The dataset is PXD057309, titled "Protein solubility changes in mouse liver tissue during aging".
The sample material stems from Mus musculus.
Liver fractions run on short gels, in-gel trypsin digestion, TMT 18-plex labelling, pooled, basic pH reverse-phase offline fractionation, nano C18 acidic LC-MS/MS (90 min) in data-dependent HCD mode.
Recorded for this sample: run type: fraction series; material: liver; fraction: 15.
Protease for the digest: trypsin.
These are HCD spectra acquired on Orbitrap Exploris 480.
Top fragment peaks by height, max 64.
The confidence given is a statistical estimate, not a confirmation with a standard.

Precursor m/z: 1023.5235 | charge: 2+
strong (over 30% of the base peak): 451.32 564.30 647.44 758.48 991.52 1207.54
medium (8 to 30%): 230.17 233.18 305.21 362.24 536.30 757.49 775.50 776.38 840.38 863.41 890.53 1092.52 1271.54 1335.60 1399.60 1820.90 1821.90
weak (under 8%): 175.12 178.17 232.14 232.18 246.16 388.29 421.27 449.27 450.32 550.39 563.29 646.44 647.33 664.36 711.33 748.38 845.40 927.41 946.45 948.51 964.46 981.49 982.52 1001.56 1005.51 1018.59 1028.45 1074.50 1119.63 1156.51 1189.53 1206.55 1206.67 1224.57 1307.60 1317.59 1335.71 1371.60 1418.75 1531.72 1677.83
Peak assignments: 305.21 = intact tag | 362.24 = b1 | 421.27 = a2 | 449.27 = b2 | 451.32 = y1 | 536.30 = a3 | 550.39 = y2 | 564.30 = b3 | 647.33 = b4-CH4SO | 647.44 = y3 | 711.33 = b4 | 757.49 = y4-H2O | 758.48 = y4-NH3 | 775.50 = y4 | 776.38 = b5-CH4SO | 840.38 = b5 | 863.41 = b6-CH4SO | 890.53 = y5 | 927.41 = b6 | 964.46 = b7-CH4SO | 991.52 = parent-CH4SO^2 | 1001.56 = y6-NH3 | 1018.59 = y6 | 1028.45 = b7 | 1092.52 = b8-CH4SO | 1119.63 = y7 | 1156.51 = b8 | 1206.67 = y8 | 1207.54 = b9-CH4SO | 1271.54 = b9 | 1335.60 = b10-CH4SO | 1335.71 = y9 | 1371.60 = a10 | 1399.60 = b10 | 1418.75 = y10-CH4SO | 1531.72 = b12-CH4SO
Plausible peptides: {"[TMTpro]-GSDM[Oxidation]ESTQDQPVK[TMTpro]": 0.99}
Modified residues: a TMTpro tag on the N-terminus, oxidation on M4 and a TMTpro tag on K13
Chemical formula: C72[13C]14H142N18[15N]4O32S
Share of listed intensity explained: 80%
Backbone bonds with an ion: 12 of 12
Protein: Glycylpeptide N-tetradecanoyltransferase 1 (Nmt1, O70310)
Neutral mass: 2045.032 Da
Residues the ladder does not order: none